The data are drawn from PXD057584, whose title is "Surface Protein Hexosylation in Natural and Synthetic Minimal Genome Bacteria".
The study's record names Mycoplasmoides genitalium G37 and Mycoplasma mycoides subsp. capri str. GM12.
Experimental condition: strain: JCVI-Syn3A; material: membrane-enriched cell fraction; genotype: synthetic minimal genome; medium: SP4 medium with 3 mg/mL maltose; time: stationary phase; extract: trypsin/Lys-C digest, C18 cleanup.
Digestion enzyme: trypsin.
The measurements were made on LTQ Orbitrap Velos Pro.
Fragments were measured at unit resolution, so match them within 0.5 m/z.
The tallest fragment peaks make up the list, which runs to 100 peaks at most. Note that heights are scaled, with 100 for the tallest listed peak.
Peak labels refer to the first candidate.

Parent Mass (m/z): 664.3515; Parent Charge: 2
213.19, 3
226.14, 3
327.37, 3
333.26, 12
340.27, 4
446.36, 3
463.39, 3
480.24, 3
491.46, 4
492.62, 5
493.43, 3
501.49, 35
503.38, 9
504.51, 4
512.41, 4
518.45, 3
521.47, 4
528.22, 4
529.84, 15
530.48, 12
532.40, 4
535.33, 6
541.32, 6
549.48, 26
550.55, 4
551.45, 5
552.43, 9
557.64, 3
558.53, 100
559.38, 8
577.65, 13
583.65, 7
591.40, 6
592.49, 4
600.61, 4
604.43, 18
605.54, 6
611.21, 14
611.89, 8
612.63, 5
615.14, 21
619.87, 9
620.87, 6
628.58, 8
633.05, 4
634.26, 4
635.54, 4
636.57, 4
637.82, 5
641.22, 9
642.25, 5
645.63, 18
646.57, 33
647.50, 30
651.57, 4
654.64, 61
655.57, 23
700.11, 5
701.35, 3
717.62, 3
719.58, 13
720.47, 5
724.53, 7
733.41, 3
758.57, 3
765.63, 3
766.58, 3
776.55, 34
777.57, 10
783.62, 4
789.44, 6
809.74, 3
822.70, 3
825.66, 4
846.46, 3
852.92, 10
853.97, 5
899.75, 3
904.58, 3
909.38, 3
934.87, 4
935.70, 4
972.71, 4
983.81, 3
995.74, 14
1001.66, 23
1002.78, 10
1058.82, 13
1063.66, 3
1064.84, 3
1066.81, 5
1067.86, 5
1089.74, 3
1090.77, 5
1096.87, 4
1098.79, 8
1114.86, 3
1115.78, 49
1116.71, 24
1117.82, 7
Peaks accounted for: {"213.19": "b2", "327.37": "b4", "333.26": "y3", "446.36": "y4", "501.49": "y10++", "503.38": "y5", "504.51": "y5 iso1", "529.84": "y11++", "552.43": "b6", "558.53": "y12++", "591.40": "b7-H2O", "604.43": "y6", "605.54": "y6 iso1", "615.14": "y13++", "719.58": "y7", "720.47": "y7 iso1", "724.53": "b8", "758.57": "y8-H2O", "776.55": "y8", "777.57": "y8 iso1", "825.66": "b9", "904.58": "y9", "995.74": "b11", "1001.66": "y10", "1002.78": "y10 iso1", "1058.82": "y11", "1096.87": "b12", "1115.78": "y12", "1116.71": "y12 iso1"}
Top candidate: VIGGPQGDTGLTGR
Match probability: 99%
PTMs: none; Theoretical neutral mass: 1326.6892 Da; Error: -0.5 ppm; Share of listed intensity explained: 47%; Source protein: S-adenosylmethionine synthase (metK, Q6MTB6); Location: 235-248; Measured neutral mass: 1326.688 Da; Termini: one end was not made by the enzyme; Residues whose order the peaks leave open: G13-R14